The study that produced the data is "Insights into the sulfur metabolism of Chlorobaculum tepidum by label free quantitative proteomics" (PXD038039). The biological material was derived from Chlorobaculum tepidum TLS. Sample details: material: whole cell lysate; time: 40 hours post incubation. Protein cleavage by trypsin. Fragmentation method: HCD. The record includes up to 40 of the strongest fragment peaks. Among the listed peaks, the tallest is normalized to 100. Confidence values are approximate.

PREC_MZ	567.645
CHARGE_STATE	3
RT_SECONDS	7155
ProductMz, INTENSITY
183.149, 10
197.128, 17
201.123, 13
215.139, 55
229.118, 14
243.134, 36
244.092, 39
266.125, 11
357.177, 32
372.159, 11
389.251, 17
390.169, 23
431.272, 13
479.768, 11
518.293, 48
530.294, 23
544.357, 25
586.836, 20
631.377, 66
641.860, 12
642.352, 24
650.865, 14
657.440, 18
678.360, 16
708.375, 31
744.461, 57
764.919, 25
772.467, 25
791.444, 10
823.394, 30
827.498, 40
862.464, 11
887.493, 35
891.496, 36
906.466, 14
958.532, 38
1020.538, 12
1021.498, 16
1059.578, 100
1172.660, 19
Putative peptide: TALDQITADDILQRK (99%)
Molecular formula: C72H125N21O26
Monoisotopic mass: 1699.9105 Da
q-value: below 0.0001
Stretches of unproven order: T1-A2, Q13-K15
Ions assigned: 1059.58 = y9; 215.14 = IT internal; 244.09 = DQ internal; 958.53 = y8; 887.49 = y7; 357.18 = LDQ internal; 708.38 = y12²⁺; 544.36 = y4; 772.47 = y6; 764.92 = y13²⁺; 530.29 = y9²⁺; 586.84 = y10²⁺; 1172.66 = y10; 657.44 = y5; 197.13 = IT-H2O internal; 650.87 = y11²⁺; 229.12 = LD internal; 431.27 = y3; 201.12 = LD-CO internal; 641.86 = y11-H2O²⁺; 479.77 = y8²⁺
Likely interfering peptide: LEM[+15.9949]LLETLR/2 at m/z 567.32, with 243.13 = b2; 389.25 = y3; 390.17 = b3; 518.29 = y4; 631.38 = y5; 744.46 = y6; 891.50 = y7; 1020.54 = y8